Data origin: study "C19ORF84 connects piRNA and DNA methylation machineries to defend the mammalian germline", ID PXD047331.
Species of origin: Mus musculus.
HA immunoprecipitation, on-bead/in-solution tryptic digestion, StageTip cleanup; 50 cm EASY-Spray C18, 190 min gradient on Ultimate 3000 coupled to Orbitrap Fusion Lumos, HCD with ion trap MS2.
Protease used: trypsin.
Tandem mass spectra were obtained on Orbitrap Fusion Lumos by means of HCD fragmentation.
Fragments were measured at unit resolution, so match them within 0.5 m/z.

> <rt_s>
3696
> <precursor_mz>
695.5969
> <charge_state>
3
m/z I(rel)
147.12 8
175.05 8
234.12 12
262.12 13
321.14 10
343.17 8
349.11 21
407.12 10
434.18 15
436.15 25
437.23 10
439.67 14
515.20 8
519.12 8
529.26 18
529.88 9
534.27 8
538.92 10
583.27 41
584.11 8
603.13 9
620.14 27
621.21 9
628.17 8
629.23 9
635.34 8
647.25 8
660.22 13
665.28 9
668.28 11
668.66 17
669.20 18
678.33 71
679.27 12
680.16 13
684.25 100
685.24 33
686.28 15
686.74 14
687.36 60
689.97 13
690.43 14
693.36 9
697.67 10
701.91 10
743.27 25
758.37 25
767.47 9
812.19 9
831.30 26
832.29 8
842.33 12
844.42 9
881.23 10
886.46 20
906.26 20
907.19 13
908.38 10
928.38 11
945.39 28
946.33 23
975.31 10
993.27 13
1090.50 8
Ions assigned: y1 +R at 175.05, y2 +S at 262.12, y3 +S at 349.11, y4 +S at 436.15, y5 +M[Oxidation] at 583.27, y6 +T at 684.25, y7 +F at 831.30, y8 +N at 945.39, y9++ +M at 538.92, y8-NH3 at 928.38, b12++ or b6-NH3 at 628.17, y4 M+1 at 437.23, y5 M+1 at 584.11, y6 M+1 at 685.24, y7 M+1 at 832.29
Assignment: GGHM[Dioxidation]DDGGYSMNFTM[Oxidation]SSSR
Certainty: likely
Other candidates: GGHMDDGGYSM[Dioxidation]NFTM[Oxidation]SSSR [unlikely]
Positional isomers that this scan does not fully resolve.
Protein: RNA-binding motif protein, X chromosome (Rbmx, Q9WV02) | Residues: 126-144 | Precursor neutral mass: 2083.769 Da